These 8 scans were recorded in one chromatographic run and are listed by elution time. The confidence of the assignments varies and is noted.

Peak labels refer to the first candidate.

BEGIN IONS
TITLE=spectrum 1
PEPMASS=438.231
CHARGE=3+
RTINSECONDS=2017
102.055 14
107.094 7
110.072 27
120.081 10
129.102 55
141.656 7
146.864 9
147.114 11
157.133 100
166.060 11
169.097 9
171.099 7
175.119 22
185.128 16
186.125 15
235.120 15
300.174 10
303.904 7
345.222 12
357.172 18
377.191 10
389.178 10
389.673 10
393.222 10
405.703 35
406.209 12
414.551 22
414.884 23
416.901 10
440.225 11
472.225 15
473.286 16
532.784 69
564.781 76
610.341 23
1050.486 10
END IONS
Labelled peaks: H immonium = 110.072 | a2 = 157.133 | y1 = 175.119 | b2 = 185.128 | int(GK) = 186.125 | y3 = 345.222 | y11+++ = 414.551 | y11+++ 13C = 414.884 | precursor-CH4SO+++ = 416.901 | y8-CH4SO++ = 440.225 | y8++ = 472.225 | y4 = 473.286 | y10-CH4SO++ = 532.784 | y10++ = 564.781 | y5 = 610.341
ID: ALGKDM(ox)AHQAVR
Certainty: high
Formula: C54H93N19O17S; Matched intensity: 61%; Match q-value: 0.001

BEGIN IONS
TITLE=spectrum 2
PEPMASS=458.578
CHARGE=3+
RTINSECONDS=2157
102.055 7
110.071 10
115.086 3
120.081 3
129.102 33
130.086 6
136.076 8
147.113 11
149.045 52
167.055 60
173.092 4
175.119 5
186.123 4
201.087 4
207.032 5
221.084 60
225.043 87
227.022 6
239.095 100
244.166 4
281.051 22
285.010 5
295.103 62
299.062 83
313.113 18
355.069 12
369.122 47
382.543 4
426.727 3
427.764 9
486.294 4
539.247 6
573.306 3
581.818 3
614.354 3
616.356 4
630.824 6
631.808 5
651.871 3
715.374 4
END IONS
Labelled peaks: E immonium = 102.055 | H immonium = 110.071 | y1-H2O = 129.102 | y1-NH3 = 130.086 | y1 = 147.113 | y10+++ = 382.543 | y4 = 486.294 | y10++ = 573.306 | y11++ = 630.824
ID: IDGHQVTHPIEK
Certainty: fairly high
Formula: C60H96N18O19; Matched intensity: 11%; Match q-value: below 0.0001

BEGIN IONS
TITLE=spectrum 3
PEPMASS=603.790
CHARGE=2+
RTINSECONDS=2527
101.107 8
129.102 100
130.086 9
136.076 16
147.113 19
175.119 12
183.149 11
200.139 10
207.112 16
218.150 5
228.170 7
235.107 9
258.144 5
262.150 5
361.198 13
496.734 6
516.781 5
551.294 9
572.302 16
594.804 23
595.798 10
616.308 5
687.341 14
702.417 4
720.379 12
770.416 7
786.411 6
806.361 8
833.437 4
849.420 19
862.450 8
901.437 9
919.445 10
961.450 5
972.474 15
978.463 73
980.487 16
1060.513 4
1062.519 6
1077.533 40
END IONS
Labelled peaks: Y immonium = 136.076 | y1 = 175.119 | a2 = 207.112 | b2 = 235.107 | y5 = 616.308 | y6 = 687.341 | y7 = 786.411 | y8 = 901.437 | y9 = 972.474
ID: AYADVAQESPR
Certainty: high
Formula: C51H79N15O19; Matched intensity: 17%; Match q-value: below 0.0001
Probably mixed in: KVEENNFGIR (2+, m/z 603.31): b2 = 228.170 | y6 = 720.379 | y7 = 849.420 | y8 = 978.463 | y9 = 1077.533

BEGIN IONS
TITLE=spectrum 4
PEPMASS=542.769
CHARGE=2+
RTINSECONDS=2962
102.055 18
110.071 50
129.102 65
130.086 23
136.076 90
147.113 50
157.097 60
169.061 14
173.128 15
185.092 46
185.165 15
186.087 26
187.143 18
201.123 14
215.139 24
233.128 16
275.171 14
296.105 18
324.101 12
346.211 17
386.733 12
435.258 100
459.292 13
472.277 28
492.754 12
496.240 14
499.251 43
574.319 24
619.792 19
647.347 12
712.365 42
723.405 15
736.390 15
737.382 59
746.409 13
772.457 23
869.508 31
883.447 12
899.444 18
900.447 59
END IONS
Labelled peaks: y1-H2O = 129.102 | y1-NH3 = 130.086 | Y immonium = 136.076 | y1 = 147.113 | a2 = 157.097 | b2 = 185.092 | y2 = 275.171 | y3 = 346.211 | y4 = 459.292 | y8++ = 499.251 | y5 = 574.319 | y6 = 737.382 | y7 = 900.447
ID: SPYYDIAQK
Certainty: high
Formula: C50H73N11O16; Matched intensity: 48%; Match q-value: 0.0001

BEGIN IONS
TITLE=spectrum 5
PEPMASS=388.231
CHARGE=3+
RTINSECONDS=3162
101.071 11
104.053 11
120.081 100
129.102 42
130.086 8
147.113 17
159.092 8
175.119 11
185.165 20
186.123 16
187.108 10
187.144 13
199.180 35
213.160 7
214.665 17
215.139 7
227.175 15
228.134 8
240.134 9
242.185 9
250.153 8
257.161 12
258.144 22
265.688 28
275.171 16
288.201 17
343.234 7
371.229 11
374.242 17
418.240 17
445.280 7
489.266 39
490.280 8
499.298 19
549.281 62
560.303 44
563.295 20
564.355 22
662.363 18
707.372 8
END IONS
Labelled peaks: Q immonium = 101.071 | F immonium = 120.081 | y1-H2O = 129.102 | y1-NH3 = 130.086 | y1 = 147.113 | b2 = 242.185 | y2-H2O = 257.161 | y2-NH3 = 258.144 | y2 = 275.171 | b3 = 343.234 | y3 = 374.242 | y4 = 489.266 | y5 = 560.303 | y6 = 707.372
ID: LKTIFADVQK
Certainty: high
Formula: C54H91N13O15; Matched intensity: 45%; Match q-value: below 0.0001

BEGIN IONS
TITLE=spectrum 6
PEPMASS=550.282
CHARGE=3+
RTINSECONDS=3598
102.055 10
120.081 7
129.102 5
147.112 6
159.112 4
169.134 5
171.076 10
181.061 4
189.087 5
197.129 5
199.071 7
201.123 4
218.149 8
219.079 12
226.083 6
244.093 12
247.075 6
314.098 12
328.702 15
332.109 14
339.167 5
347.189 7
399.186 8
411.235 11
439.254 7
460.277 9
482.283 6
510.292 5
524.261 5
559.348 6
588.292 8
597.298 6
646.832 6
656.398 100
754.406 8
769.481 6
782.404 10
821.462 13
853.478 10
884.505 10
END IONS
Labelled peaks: a1 = 102.055 | b2-H2O = 226.083 | b2 = 244.093 | b3-H2O = 339.167 | y7++ = 411.235 | y4 = 482.283 | y9-NH3++ = 524.261 | y10-H2O++ = 588.292 | y10++ = 597.298 | y11++ = 646.832 | y7 = 821.462
ID: ENIVEQDPLEHGIR
Certainty: fairly high
Formula: C70H113N21O25; Matched intensity: 22%; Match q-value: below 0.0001; Taxon: Bacteroides intestinalis
Probably mixed in: ESDLPVIEAK (2+, m/z 550.80): y1 = 147.112 | y2 = 218.149 | b3 = 332.109 | y3 = 347.189 | y4 = 460.277 | y5 = 559.348 | y6 = 656.398 | y7 = 769.481 | y8 = 884.505

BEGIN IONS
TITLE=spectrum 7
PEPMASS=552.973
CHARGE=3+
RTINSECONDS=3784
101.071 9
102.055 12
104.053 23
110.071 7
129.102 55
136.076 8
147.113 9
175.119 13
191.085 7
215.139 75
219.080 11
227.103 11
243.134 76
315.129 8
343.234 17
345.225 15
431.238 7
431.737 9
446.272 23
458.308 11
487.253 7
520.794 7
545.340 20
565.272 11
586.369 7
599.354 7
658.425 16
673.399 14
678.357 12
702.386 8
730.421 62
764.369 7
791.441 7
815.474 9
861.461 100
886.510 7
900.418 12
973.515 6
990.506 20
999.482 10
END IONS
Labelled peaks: E immonium = 102.055 | y1 = 175.119 | y4 = 446.272 | y5 = 545.340 | y6 = 658.425 | y15-H2O++ = 791.441 | b9 = 900.418 | b10 = 999.482
ID: GLRNEDGTGVLVGLTR
Certainty: fairly high
Formula: C69H121N23O24; Matched intensity: 15%; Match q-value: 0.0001
Probably mixed in: LEMGSQLGLR (2+, m/z 552.30): b2 = 243.134 | y3 = 345.225 | y4 = 458.308 | y5 = 586.369 | y6 = 673.399 | y7 = 730.421 | y8 = 861.461 | y9 = 990.506

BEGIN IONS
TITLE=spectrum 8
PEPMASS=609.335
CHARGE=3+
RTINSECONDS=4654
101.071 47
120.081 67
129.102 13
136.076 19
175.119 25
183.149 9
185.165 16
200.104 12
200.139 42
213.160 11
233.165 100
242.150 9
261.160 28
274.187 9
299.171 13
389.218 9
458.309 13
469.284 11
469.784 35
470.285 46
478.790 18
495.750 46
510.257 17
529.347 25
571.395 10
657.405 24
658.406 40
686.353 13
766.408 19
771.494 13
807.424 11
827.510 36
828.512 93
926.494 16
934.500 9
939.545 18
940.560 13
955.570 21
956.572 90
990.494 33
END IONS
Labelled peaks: y1 = 175.119 | a2 = 185.165 | b2 = 213.160 | y12++ = 686.353 | y14++ = 807.424
ID: VLLEAEMLDLKANPNR
Certainty: low
Probably mixed in: FIQGLQAALVR (2+, m/z 608.36): b2 = 261.160 | y2 = 274.187 | b3 = 389.218 | y4 = 458.309 | y5 = 529.347 | y6 = 657.405 | y8 = 827.510 | y9 = 955.570

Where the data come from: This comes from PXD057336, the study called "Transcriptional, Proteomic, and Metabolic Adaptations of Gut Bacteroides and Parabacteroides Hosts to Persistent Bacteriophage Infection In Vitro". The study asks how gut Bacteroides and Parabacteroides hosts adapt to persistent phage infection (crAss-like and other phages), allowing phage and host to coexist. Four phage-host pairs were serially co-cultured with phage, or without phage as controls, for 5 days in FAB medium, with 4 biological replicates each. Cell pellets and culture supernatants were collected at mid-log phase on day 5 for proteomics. The digestion used trypsin. The instrument was Orbitrap Exploris 480, and the fragmentation method was HCD.